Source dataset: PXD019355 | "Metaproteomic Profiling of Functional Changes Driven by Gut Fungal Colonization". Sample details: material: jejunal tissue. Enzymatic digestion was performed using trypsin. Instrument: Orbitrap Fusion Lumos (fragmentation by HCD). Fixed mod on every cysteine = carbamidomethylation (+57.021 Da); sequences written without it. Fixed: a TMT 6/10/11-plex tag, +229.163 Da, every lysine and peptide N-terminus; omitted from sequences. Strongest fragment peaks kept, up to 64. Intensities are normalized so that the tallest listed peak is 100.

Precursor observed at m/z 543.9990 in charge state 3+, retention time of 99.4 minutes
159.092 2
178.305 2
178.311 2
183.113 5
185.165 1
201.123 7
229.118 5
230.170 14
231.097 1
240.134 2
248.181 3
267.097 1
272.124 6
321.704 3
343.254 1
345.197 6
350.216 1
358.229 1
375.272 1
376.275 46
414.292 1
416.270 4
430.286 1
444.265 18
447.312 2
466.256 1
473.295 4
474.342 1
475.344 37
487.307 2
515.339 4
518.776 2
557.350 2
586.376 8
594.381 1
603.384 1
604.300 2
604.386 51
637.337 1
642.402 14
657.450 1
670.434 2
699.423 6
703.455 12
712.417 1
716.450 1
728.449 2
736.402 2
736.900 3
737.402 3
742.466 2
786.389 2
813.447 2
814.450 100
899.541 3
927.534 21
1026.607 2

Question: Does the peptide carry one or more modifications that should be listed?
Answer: No reportable modification.

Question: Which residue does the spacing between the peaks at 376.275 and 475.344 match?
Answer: Measured gap 99.069 versus residue mass 99.068: a match to valine (V).

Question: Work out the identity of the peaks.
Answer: 376.275 (y1); 475.344 (y2); 604.386 (y3); 703.455 (y4); 345.197 (b1); 444.265 (b2); 642.402 (b4); 699.423 (b5); 814.450 (b6); 927.534 (b7); 1026.607 (b8); 586.376 (y3-H2O); 416.270 (a2); 515.339 (a3); 899.541 (a7); 201.123 (int. DL-CO); 229.118 (int. DL); 272.124 (int. VGD); 230.170 (cleaved tag)

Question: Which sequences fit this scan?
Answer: DVVVGDLVEVK (0.99)

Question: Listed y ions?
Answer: y1, y2, y3 and y4.

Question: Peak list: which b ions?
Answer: b1, b2, b4, b5, b6, b7 and b8.